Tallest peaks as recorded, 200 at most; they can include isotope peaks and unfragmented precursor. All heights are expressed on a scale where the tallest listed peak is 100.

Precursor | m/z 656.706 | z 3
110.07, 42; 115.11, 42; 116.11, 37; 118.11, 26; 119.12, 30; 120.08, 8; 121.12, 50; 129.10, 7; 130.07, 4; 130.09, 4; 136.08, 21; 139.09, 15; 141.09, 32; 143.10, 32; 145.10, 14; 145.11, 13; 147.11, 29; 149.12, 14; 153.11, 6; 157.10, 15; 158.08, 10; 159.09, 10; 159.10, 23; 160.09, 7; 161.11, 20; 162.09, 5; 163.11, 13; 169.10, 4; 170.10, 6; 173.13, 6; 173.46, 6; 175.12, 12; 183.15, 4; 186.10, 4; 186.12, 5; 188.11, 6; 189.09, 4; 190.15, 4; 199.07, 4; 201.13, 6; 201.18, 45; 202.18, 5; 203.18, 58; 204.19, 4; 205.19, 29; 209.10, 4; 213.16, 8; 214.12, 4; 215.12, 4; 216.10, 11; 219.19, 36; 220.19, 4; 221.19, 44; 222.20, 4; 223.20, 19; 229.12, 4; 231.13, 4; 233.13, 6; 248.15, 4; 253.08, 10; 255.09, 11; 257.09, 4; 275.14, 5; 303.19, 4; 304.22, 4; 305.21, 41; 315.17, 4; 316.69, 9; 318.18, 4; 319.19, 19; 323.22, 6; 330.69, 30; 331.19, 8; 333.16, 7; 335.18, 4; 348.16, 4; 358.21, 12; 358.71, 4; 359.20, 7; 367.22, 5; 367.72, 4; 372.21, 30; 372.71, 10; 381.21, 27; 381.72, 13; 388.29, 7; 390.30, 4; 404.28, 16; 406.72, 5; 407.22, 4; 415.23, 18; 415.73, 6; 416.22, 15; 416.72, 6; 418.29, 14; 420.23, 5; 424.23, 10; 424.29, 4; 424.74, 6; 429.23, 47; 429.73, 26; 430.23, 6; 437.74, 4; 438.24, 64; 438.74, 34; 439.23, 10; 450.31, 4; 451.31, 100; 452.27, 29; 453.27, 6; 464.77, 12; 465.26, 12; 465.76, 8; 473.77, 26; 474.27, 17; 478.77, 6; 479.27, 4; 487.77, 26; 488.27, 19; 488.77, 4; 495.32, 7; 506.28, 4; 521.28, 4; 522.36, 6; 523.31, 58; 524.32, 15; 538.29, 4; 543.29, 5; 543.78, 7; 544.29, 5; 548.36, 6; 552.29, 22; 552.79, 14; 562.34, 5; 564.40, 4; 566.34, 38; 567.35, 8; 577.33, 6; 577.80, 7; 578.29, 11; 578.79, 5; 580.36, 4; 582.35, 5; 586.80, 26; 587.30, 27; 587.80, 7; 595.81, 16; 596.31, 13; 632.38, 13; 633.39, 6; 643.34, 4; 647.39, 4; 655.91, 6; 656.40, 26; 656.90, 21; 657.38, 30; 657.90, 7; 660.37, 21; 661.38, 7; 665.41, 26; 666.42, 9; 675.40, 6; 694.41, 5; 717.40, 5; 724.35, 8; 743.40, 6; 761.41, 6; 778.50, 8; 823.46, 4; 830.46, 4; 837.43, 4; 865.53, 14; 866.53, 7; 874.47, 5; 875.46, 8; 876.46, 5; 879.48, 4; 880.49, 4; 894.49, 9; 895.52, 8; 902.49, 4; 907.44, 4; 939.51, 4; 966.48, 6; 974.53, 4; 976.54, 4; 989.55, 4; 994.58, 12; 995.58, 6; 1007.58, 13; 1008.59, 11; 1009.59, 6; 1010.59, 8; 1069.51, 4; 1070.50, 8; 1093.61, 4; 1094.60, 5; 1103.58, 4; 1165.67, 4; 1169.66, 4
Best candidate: [iTRAQ8plex]-FAHTNVESLVDK[iTRAQ8plex] [99%]
Theoretical neutral mass: 1967.0937 Da
Marked peaks: 451.31 [y1] | 566.34 [y2] | 665.41 [y3] | 778.50 [y4] | 865.53 [y5] | 994.58 [y6] | 523.31 [b2] | 660.37 [b3] | 330.69 [b3++] | 761.41 [b4] | 381.21 [b4++] | 875.46 [b5] | 438.24 [b5++] | 974.53 [b6] | 487.77 [b6++] | 1103.58 [b7] | 552.29 [b7++] | 595.81 [b8++] | 647.39 [y3-H2O] | 743.40 [b4-H2O] | 372.21 [b4-H2O++] | 429.23 [b5-H2O++] | 478.77 [b6-H2O++] | 543.29 [b7-H2O++] | 543.78 [b7-NH3++] | 586.80 [b8-H2O++] | 587.30 [b8-NH3++] | 643.34 [b9-H2O++] | 424.29 [a1] | 495.32 [a2] | 632.38 [a3] | 186.12 [internal NV-CO] | 209.10 [internal AH] | 213.16 [internal LV] | 214.12 [internal NV] | 216.10 [internal TN] | 315.17 [internal TNV] | 110.07 [immonium H] | 115.11 [reporter ion] | 116.11 [reporter ion] | 118.11 [reporter ion] | 119.12 [reporter ion] | 121.12 [reporter ion] | 331.19 [b3++ iso1] | 372.71 [b4-H2O++ iso1] | 381.72 [b4++ iso1] | 429.73 [b5-H2O++ iso1] | 430.23 [b5-H2O++ iso2] | 438.74 [b5++ iso1] | 439.23 [b5++ iso2] | 479.27 [b6-H2O++ iso1] | 488.27 [b6++ iso1] | 488.77 [b6++ iso2] | 524.32 [b2 iso1] | 544.29 [b7-NH3++ iso1] | 552.79 [b7++ iso1] | 567.35 [y2 iso1] | 587.80 [b8-NH3++ iso1] | 596.31 [b8++ iso1] | 633.39 [a3 iso1] | 661.38 [b3 iso1] | 666.42 [y3 iso1] | 866.53 [y5 iso1] | 876.46 [b5 iso1] | 995.58 [y6 iso1]

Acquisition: organism=Sus scrofa domesticus. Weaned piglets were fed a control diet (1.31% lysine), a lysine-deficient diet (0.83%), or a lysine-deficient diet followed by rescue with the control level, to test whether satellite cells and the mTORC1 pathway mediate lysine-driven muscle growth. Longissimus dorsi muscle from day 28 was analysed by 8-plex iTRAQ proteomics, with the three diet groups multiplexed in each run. Recorded for this sample: run type: fraction series; strain: Duroc x Landrace x Large White crossbred; material: longissimus dorsi skeletal muscle; multiplexed diets: control (1.31% lysine), lysine deficiency (0.83% lysine), lysine rescue, pooled reference; fraction: 14. The digest was prepared with trypsin. Precursors were fragmented using HCD; instrument: Orbitrap Fusion.